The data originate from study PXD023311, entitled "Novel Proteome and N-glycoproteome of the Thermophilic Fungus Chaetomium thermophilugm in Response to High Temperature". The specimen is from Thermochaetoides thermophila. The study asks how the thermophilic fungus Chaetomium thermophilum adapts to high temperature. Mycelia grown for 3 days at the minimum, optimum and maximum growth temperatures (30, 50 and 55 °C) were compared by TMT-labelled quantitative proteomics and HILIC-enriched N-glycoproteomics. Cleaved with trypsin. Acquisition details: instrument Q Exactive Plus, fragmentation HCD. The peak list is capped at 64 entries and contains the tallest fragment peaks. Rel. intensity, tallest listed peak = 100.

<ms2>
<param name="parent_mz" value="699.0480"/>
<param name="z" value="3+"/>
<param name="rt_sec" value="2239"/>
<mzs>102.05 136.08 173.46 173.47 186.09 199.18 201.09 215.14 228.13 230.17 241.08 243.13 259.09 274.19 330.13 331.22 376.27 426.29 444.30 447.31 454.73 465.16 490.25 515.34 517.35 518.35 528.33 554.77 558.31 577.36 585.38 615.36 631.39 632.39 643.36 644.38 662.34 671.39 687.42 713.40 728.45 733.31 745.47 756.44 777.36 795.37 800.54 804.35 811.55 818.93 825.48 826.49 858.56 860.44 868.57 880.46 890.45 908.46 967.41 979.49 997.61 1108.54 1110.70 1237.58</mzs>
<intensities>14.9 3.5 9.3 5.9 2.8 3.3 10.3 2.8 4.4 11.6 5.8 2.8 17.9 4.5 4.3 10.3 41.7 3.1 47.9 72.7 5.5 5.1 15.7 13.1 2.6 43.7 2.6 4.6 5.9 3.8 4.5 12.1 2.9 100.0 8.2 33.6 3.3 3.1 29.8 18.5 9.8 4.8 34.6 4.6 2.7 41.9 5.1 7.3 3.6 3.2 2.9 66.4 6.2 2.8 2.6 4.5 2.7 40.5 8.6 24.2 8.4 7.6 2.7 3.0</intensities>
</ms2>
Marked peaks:
376.27	y1
447.31	y2
518.35	y3
632.39	y4
745.47	y5
858.56	y6
331.22	b1
444.30	b2
515.34	b3
644.38	b4
795.37	b5
908.46	b6
979.49	b7
1108.54	b8
1237.58	b9
615.36	y4-NH3
728.45	y5-NH3
426.29	b2-H2O
777.36	b5-H2O
890.45	b6-H2O
880.46	a6
186.09	int(NA)
201.09	int(AE)
215.14	int(EL-CO)
228.13	int(IN)
241.08	int(EE-H2O)
243.13	int(EL)
259.09	int(EE)
330.13	int(AEE)
465.16	int(IAEC(triox))
102.05	immonium E
230.17	tag ion
Proposed sequence: (tmt)-TIAEC(triox)LAEELINAAK(tmt) (probable)
Modified residues: a TMT 6/10/11-plex tag on the N-terminus, trioxidation on C5 and a TMT 6/10/11-plex tag on K15
Elemental formula: C84[13C]8H157N19[15N]2O31S
Precursor error: -3.0 ppm
Matched intensity: 71%
Bond coverage: 14 of 14
Protein match: 40S ribosomal protein s5-like protein (CTHT_0015350, G0S1Z0)
Protein's organism: Chaetomium thermophilum
Residues the ladder does not order: none